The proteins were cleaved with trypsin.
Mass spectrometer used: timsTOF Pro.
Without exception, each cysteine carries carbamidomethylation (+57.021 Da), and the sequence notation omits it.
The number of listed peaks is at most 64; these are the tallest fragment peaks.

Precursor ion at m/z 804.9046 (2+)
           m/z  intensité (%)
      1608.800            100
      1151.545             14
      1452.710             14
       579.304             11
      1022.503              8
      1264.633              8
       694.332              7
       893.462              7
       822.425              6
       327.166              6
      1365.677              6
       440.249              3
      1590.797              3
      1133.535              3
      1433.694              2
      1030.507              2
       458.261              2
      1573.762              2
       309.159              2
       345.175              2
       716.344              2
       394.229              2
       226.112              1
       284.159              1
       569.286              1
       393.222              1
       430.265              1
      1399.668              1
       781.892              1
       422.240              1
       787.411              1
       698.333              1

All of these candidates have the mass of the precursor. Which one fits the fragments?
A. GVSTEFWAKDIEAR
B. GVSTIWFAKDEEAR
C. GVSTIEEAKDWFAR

C (GVSTIEEAKDWFAR). Counting the matched b and y ions gives 4 for A, 6 for B and 14 for C.

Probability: 99%
Assigned peaks: y3 (393.222), y4 (579.304), y5 (694.332), y6 (822.425), y7 (893.462), y8 (1022.503), y9 (1151.545), y10 (1264.633), y11 (1365.677), y12 (1452.710), b4 (345.175), b5 (458.261), b7 (716.344), b10 (1030.507), y9-H2O (1133.535), b4-H2O (327.166), b5-H2O (440.249), b6-H2O (569.286), b7-H2O (698.333), a5 (430.265), precursor (1608.800)